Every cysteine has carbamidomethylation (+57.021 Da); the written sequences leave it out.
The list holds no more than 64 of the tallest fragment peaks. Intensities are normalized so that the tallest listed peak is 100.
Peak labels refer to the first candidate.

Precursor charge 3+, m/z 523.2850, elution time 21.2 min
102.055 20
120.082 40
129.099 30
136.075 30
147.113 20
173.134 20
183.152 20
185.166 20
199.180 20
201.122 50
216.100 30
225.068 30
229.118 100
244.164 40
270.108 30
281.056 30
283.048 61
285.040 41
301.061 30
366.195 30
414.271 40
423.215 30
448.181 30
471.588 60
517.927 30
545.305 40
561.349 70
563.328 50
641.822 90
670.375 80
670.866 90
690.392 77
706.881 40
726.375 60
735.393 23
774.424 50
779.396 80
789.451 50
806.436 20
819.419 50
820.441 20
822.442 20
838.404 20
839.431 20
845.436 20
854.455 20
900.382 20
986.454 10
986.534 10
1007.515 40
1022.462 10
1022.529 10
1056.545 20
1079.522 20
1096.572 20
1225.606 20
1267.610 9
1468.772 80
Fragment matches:
mz,ion
102.055,immonium E
120.082,immonium F
147.113,y1
201.122,a2
229.118,b2
244.164,y2
414.271,y4
561.349,y5
670.375,y12^2
690.392,y6
726.375,y13-NH3^2
779.396,b7
789.451,y7
1007.515,b9
1468.772,y13
Possible peptides: {"VELNHSVVEFVAPK": "99%"}
PTMs: none
Elemental formula: C72H114N18O21
Theoretical neutral mass: 1566.8406 Da
Intensity explained: 40%
Backbone bonds with an ion: 8 of 13
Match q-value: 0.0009
Precursor neutral mass: 1566.833 Da

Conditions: Experimental condition: organism: Schwanniomyces etchellsii; strain: CECT 11406; material: yeast cells. The digesting enzyme was trypsin. Source instrument: TripleTOF 6600+.